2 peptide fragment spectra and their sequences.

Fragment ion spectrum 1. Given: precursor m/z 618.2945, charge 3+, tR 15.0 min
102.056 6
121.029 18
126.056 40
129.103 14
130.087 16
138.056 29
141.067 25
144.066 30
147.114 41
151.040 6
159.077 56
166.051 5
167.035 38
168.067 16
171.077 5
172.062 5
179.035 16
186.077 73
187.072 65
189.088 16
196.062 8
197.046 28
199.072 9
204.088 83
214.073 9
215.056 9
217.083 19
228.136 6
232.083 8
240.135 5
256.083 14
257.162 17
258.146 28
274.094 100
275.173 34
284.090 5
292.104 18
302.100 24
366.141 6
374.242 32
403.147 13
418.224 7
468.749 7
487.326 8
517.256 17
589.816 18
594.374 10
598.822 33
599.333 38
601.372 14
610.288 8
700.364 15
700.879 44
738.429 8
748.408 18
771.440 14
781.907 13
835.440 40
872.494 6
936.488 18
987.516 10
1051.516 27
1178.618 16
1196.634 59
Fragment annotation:
- 102.056: a1
- 129.103: y1-H2O
- 130.087: y1-NH3
- 138.056: HexNAc fragment
- 144.066: HexNAc fragment
- 147.114: y1
- 159.077: EG-CO internal
- 168.067: HexNAc-2H2O
- 186.077: HexNAc-H2O
- 187.072: EG internal
- 189.088: a2
- 199.072: b2-H2O
- 204.088: HexNAc
- 217.083: b2
- 274.094: NeuAc-H2O
- 292.104: NeuAc
- 366.141: HexHexNAc
- 517.256: b10-NH3^2+
- 594.374: y5
- 598.822: Y0^2+
- 599.333: Y0^2+ iso1
- 700.364: Y1^2+
- 738.429: y7
- 1196.634: Y0
Best hit: ESLEGSPRPPK with O-linked sugar of composition HexNAc1Hex1NeuAc1 (+656.228 Da); the site is not settled [highly likely, 90%]
Neutral mass: 1851.862 Da

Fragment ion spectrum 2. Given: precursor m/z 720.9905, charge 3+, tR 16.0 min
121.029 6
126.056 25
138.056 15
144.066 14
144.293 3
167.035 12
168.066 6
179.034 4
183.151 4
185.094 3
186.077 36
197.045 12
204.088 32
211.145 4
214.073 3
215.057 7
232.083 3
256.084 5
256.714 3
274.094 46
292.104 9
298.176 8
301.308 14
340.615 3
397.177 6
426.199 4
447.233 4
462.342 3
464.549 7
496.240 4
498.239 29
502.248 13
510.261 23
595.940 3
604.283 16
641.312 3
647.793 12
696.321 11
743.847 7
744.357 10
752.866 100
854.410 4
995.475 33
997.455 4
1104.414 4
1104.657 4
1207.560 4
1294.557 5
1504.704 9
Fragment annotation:
- 138.056: HexNAc fragment
- 144.066: HexNAc fragment
- 168.066: HexNAc-2H2O
- 183.151: a2
- 185.094: PS internal
- 186.077: HexNAc-H2O
- 204.088: HexNAc
- 211.145: b2
- 274.094: NeuAc-H2O
- 292.104: NeuAc
- 298.176: b3
- 397.177: PSPD internal
- 447.233: y4
- 464.549: y14^3+
- 498.239: y10^2+
- 502.248: Y0^3+
- 510.261: b5
- 604.283: y12^2+
- 641.312: y6
- 647.793: y13^2+
- 696.321: y14^2+
- 752.866: Y0^2+
- 854.410: Y1^2+
- 995.475: y10
- 1207.560: y12
- 1294.557: y13
- 1504.704: Y0
Best hit: LPSPDPGAEGHGQSR with O-linked sugar of composition HexNAc1Hex1NeuAc1 (+656.228 Da); the site is not settled [highly likely, 90%]
Neutral mass: 2159.950 Da

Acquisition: Biological source: Homo sapiens. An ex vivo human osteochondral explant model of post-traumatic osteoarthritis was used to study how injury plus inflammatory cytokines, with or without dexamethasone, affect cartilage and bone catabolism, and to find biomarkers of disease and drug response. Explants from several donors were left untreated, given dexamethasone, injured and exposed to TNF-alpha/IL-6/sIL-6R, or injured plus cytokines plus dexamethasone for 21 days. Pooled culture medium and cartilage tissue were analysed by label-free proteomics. Sample details: material: explant culture medium; clinical group: normal (Collins grade 0-1); treatment: no treatment; time: pooled medium days 3-21; medium: low-glucose phenol red-free DMEM. Enzyme: trypsin. Acquisition details: instrument Q Exactive HF-X, fragmentation HCD.